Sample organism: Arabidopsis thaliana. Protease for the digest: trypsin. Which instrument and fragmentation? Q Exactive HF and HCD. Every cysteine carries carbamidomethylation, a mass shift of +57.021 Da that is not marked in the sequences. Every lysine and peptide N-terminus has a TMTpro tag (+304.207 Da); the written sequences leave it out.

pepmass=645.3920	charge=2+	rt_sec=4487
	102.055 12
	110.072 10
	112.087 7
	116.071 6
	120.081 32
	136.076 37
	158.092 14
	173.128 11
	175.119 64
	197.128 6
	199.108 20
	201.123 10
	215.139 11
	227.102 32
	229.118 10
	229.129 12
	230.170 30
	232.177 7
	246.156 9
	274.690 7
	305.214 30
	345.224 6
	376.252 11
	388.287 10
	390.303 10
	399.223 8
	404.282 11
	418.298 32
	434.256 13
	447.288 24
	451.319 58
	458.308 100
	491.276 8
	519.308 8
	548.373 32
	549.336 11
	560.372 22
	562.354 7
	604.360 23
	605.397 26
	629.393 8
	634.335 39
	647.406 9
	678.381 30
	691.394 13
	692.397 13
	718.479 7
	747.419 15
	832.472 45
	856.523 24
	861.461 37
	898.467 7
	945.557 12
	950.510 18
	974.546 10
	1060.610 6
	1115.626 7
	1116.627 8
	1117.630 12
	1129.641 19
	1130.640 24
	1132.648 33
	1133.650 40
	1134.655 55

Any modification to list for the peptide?
No modification to report.

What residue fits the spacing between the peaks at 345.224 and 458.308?
Taking the difference yields 113.084, in agreement with leucine or isoleucine (L/I), residue mass 113.084.

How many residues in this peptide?
Length: 9 residues.

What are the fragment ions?
175.119: y(1) +R
246.156: y(2) +A
345.224: y(3) +V
458.308: y(4) +L
856.523: y(8)
434.256: b(1) +E
491.276: b(2) +G
604.360: b(3) +L
832.472: b(5) +ID
945.557: b(6) +L
158.092: y(1)-NH3
229.129: y(2)-NH3
399.223: int(GLID)
102.055: E immonium
112.087: R-NH3 immonium
305.214: intact tag

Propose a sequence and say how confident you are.
1) EGLIDLVAR (0.99)